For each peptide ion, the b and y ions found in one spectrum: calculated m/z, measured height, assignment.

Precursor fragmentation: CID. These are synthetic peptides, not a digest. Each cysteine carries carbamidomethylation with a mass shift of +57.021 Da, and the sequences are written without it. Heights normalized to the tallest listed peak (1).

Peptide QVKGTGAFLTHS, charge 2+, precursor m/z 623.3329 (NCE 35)
228.134	0.07 b2
243.109	0.31 y2
286.164	0.01 b6(2+)
321.682	0.02 b7(2+)
338.177	0.20 y6(2+)
344.156	0.26 y3
356.229	0.05 b3
366.687	0.01 y7(2+)
395.216	0.05 b8(2+)
413.251	0.09 b4
417.211	0.01 y8(2+)
457.241	0.25 y4
502.282	0.02 b10(2+)
509.769	0.73 y10(2+)
514.298	0.15 b5
559.304	0.13 y11(2+)
570.812	1.00 b11(2+)
571.320	1.00 b6
604.309	0.40 y5
642.357	0.02 b7
675.346	0.12 y6
732.367	0.22 y7
789.425	0.06 b8
833.415	0.10 y8
890.437	0.67 y9
902.509	0.13 b9
1003.557	0.21 b10
1018.532	0.40 y10
1117.600	0.01 y11

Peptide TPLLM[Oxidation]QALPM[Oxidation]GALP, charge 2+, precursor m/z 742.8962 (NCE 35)
229.155	0.10 y2
300.192	0.01 y3
312.192	0.01 b3
357.213	0.01 y4
425.276	0.02 b4
504.249	0.88 y5
572.311	0.07 b5
601.301	0.24 y6
700.370	0.08 b6
714.385	0.66 y7
771.407	0.07 b7
785.423	0.02 y8
884.491	0.41 b8
913.481	0.05 y9
981.544	1.00 b9
1060.517	0.02 y10
1128.579	0.02 b10
1173.601	0.01 y11
1256.638	0.32 b12
1369.722	0.28 b13

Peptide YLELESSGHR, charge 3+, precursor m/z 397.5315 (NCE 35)
156.593	0.01 y2(2+)
175.119	0.01 y1
185.103	0.01 y3(2+)
228.619	0.02 y4(2+)
272.135	0.05 y5(2+)
277.155	0.18 b2
312.178	0.01 y2
336.657	0.02 y6(2+)
369.199	0.04 y3
406.197	0.02 b3
456.231	0.04 y4
457.720	1.00 y8(2+)
508.738	0.01 b9(2+)
514.262	0.15 y9(2+)
519.281	0.02 b4
543.263	0.07 y5
648.324	0.01 b5
672.306	0.02 y6
735.356	0.01 b6
785.390	0.01 y7
822.388	0.01 b7
879.409	0.01 b8

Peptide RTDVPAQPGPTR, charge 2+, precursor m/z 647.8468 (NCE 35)
258.156	0.03 b2
276.167	0.02 y2
328.180	0.01 y6(2+)
373.183	0.72 b3
373.219	0.72 y3
412.225	0.01 y8(2+)
430.241	0.01 y4
433.230	0.01 b8(2+)
461.741	0.01 b9(2+)
461.759	0.01 y9(2+)
472.251	0.18 b4
510.267	0.14 b10(2+)
519.272	0.01 y10(2+)
527.294	0.12 y5
560.791	0.01 b11(2+)
569.304	0.01 b5
640.341	0.33 b6
655.352	0.01 y6
726.389	0.02 y7
768.400	0.31 b7
823.442	0.40 y8
865.453	0.01 b8
922.474	1.00 b9
922.510	1.00 y9
1019.527	0.02 b10
1037.537	0.06 y10
1120.575	0.05 b11
1138.585	0.11 y11

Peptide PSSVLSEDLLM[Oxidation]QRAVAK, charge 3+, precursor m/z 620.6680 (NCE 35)
185.092	0.03 b2
218.150	0.02 y2
272.124	0.02 b3
317.218	0.01 y3
371.193	0.05 b4
388.255	0.01 y4
410.229	0.01 y7(2+)
484.277	0.05 b5
523.313	0.24 y9(2+)
544.357	0.01 y5
571.309	0.01 b6
580.826	0.05 y10(2+)
645.348	0.08 y11(2+)
672.415	0.01 y6
688.864	0.56 y12(2+)
700.351	0.01 b7
736.874	0.02 b13(2+)
745.406	0.69 y13(2+)
772.393	0.02 b14(2+)
794.940	0.19 y14(2+)
815.378	0.06 b8
819.451	0.01 y7
821.927	0.03 b15(2+)
838.456	1.00 y15(2+)
857.446	0.02 b16(2+)
881.972	0.67 y16(2+)
928.462	0.01 b9
932.535	0.01 y8
1041.546	0.01 b10
1045.619	0.01 y9
1160.646	0.01 y10
1188.582	0.01 b11
1289.688	0.01 y11
1316.640	0.01 b12
1376.720	0.01 y12
1543.778	0.01 b14

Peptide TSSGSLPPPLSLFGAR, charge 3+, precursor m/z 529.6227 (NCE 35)
175.119	0.07 y1
189.087	0.03 b2
225.627	0.02 y4(2+)
246.156	0.06 y2
276.119	0.02 b3
282.169	0.06 y5(2+)
303.178	0.59 y3
325.685	0.16 y6(2+)
333.140	0.03 b4
382.227	0.04 y7(2+)
420.173	0.02 b5
430.753	0.23 y8(2+)
450.246	1.00 y4
479.279	0.59 y9(2+)
533.257	0.03 b6
563.330	0.21 y5
584.348	0.04 y11(2+)
630.309	0.06 b7
650.362	0.40 y6
656.375	0.05 y13(2+)
699.891	0.08 y14(2+)
727.362	0.05 b8
743.407	0.02 y15(2+)
763.446	0.06 y7
824.415	0.01 b9
860.499	0.23 y8
937.499	0.06 b10
957.552	0.06 y9
1024.531	0.05 b11
1054.604	0.01 y10
1137.615	0.01 b12